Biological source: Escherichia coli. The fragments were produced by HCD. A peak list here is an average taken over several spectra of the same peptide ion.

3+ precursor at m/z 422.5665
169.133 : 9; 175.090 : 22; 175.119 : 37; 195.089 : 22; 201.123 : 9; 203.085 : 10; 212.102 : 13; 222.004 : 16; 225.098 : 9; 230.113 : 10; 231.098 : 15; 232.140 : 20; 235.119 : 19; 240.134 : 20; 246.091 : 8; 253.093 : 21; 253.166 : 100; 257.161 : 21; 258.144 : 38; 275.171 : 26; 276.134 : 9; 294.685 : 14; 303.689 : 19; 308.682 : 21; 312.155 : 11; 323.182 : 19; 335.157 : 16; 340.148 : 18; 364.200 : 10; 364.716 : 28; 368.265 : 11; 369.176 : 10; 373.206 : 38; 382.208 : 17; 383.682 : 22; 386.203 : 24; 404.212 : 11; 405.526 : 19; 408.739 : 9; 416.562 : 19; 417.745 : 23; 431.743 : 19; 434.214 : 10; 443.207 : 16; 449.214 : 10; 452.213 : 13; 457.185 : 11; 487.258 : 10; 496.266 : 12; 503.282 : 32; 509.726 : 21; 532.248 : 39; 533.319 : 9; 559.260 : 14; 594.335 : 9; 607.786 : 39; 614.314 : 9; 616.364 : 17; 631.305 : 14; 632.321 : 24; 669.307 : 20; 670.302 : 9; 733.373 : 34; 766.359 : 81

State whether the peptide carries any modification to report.
Nope.

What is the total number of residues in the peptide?
Residues: 11.

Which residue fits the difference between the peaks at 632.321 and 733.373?
The gap amounts to 101.052; the matching residue is threonine (T) at residue mass 101.048.

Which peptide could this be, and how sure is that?
- HGKPLTEVEQK (99%)

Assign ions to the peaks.
b7-H2O++	373.206
y2-NH3	258.144
y6	733.373
y4	503.282
y2	275.171
y5	632.321
y3-H2O	386.203
b2	195.089
b6-H2O++	308.682
y2-H2O	257.161
b3	323.182
b8++	431.743
precursor-H2O+++	416.562
b6-H2O	616.364
b7++	382.208
b9++	496.266
y3	404.212
b9-H2O++	487.258
b5	533.319
y5-H2O	614.314

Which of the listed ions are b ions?
b2, b3, b5, b7, b8 and b9.